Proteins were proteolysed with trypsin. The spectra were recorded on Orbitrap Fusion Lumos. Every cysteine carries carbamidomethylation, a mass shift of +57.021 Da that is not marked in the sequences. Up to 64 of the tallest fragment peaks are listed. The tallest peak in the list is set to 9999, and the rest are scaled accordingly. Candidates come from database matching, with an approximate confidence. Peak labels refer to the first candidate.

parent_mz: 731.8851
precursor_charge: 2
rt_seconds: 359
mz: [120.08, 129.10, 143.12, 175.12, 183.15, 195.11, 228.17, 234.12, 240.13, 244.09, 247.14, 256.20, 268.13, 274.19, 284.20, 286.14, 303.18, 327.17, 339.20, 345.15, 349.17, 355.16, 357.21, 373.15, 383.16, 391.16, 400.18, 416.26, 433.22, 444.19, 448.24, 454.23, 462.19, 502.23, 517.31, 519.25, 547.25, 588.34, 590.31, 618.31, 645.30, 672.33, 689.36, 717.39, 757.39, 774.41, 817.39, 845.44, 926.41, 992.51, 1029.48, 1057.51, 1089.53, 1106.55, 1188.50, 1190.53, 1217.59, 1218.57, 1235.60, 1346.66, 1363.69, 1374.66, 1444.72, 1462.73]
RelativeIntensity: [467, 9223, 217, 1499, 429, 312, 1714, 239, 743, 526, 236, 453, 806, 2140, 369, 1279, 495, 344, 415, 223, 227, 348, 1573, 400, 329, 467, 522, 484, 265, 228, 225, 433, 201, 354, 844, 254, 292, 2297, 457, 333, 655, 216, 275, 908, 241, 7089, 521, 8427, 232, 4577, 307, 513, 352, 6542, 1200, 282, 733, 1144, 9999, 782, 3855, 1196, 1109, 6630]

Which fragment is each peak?
175.12 -> y1 +R, 303.18 -> y2 +Q, 416.26 -> y3 +L, 517.31 -> y4 +T, 588.34 -> y5 +A, 717.39 -> y6 +E, 774.41 -> y7 +G, 845.44 -> y8 +A, 992.51 -> y9 +F, 1106.55 -> y10 +N, 1235.60 -> y11 +E, 618.31 -> y11++, 1363.69 -> y12 +K, 228.17 -> b2 +VK, 357.21 -> b3 +E, 689.36 -> b6 +NFA, 757.39 -> y7-NH3, 1089.53 -> y10-NH3, 1217.59 -> y11-H2O, 1218.57 -> y11-NH3, 1346.66 -> y12-NH3, 339.20 -> b3-H2O, 454.23 -> b4-NH3, 672.33 -> b6-NH3, 244.09 -> int. EN, 373.15 -> int. ENF-H2O, 391.16 -> int. ENF, 519.25 -> int. KENF, 120.08 -> F immonium

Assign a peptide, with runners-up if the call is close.
VKENFAGEATLQR
Conf.: 99%

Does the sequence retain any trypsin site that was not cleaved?
Yes, 1; the enzyme did not cut after K2.